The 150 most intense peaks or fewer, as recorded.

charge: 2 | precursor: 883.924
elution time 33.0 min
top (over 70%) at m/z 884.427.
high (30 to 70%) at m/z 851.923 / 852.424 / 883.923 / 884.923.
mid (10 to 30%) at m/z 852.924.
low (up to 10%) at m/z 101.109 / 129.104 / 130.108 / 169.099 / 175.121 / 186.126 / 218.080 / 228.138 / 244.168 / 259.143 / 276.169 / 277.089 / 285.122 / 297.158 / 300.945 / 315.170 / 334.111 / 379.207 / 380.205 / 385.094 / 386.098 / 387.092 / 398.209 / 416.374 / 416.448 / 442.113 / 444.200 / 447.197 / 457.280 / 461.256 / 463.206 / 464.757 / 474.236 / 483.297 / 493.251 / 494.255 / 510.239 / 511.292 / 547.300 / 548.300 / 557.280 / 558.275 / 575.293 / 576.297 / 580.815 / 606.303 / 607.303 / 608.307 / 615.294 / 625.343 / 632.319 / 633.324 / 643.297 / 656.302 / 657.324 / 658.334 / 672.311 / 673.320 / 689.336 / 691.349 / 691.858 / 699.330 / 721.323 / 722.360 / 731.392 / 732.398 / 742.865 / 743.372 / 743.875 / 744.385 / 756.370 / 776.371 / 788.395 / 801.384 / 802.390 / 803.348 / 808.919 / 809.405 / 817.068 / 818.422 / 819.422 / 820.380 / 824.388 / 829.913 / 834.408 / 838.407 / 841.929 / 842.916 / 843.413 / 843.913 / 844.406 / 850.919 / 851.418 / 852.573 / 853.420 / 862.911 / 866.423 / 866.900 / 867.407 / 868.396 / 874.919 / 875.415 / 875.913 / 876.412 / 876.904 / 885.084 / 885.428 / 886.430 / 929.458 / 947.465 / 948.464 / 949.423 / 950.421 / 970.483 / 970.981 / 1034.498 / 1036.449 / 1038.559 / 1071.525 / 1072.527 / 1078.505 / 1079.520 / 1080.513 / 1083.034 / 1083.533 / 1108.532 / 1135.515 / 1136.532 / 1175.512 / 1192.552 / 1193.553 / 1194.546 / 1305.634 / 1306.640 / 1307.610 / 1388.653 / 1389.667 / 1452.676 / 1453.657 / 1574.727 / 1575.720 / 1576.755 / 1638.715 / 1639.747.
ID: KGEM[+15.9949]INMESVGNGQTR, very high
Monoisotopic mass: 1765.8087 Da
Matched intensity: 85%
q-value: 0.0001
Observed mass: 1765.833 Da
Ion assignments: 884.43 is parent++ isotope, 883.92 is parent++, 851.92 is parent-CH4SO++, 852.42 is parent-CH4SO++ isotope, 884.92 is parent++ 2nd isotope, 852.92 is parent-CH4SO++ 2nd isotope, 875.42 is parent-NH3++, 885.43 is b8-CH4SO, 632.32 is y6, 1192.55 is b11, 818.42 is y8, 875.91 is parent-NH3++ isotope, 947.47 is y9, 1193.55 is b11 isotope, 1078.51 is y10, 874.92 is parent-H2O++, 575.29 is b5, 876.41 is parent-NH3++ 2nd isotope, 731.39 is y7, 398.21 is b4-CH4SO, 1305.63 is y12, 948.46 is y9 isotope, 175.12 is y1, 315.17 is b3, 820.38 is b7, 819.42 is y8 isotope, 1306.64 is y12 isotope, 461.26 is y4, 853.42 is parent-CH4SO++ 3rd isotope, 511.29 is b5-CH4SO, 633.32 is y6 isotope, 547.30 is a5, 949.42 is b8, 334.11 is int GEM[+15.9949], 1135.52 is b10, 1575.72 is b15-H2O isotope, 1574.73 is b15-H2O, 689.34 is b6, 276.17 is y2, 950.42 is b8 isotope, 1175.51 is b11-NH3, 576.30 is b5 isotope, 1071.53 is b10-CH4SO, 672.31 is b6-NH3, 615.29 is y6-NH3, 101.11 is a1, 297.16 is b3-H2O, 1072.53 is b10-CH4SO isotope, 886.43 is b8-CH4SO isotope, 1036.45 is b9, 732.40 is y7 isotope, 548.30 is a5 isotope, 1452.68 is y13, 444.20 is b4-H2O, 803.35 is b7-NH3, 557.28 is b5-H2O, 929.46 is y9-H2O, 259.14 is y2-NH3, 169.10 is b2-NH3, 474.24 is y9++, 673.32 is b6-NH3 isotope, 186.13 is b2, 447.20 is int GEM[+15.9949]I

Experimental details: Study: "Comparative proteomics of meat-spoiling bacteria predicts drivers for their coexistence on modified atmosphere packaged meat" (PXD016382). Enzyme: trypsin. For these measurements the instrument was Q Exactive HF-X and fragmentation was done by HCD.